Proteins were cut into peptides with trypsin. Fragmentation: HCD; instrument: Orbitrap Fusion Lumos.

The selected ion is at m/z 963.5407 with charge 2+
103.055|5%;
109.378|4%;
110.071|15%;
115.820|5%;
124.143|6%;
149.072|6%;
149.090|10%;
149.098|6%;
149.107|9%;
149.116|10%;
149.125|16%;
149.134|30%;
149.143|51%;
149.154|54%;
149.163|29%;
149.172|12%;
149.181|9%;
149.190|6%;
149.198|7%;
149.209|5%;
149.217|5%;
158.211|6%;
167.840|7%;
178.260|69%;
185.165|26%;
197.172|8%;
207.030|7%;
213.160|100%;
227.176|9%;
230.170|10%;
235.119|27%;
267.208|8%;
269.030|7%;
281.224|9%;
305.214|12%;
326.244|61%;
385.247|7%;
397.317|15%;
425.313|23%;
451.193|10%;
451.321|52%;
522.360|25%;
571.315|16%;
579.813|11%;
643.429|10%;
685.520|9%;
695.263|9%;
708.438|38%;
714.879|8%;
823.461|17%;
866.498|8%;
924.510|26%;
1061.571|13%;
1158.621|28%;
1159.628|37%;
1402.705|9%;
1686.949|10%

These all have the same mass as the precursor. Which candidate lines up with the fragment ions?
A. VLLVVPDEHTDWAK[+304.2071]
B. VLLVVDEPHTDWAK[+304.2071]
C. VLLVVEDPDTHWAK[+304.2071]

VLLVVDEPHTDWAK[+304.2071], labeled B.

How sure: 99%
Annotated peaks: {"y1+": 451.321, "y2+": 522.360, "y3+": 708.438, "y4+": 823.461, "y5+": 924.510, "y6+": 1061.571, "y7+": 1158.621, "y7++": 579.813, "y9+": 1402.705, "b2+": 213.160, "b3+": 326.244, "b4+": 425.313, "a2+": 185.165, "a4+": 397.317, "internal LL": 227.176, "internal PH": 235.119, "internal PHTD": 451.193, "imm. H": 110.071, "whole tag": 305.214, "y7+ 13C": 1159.628}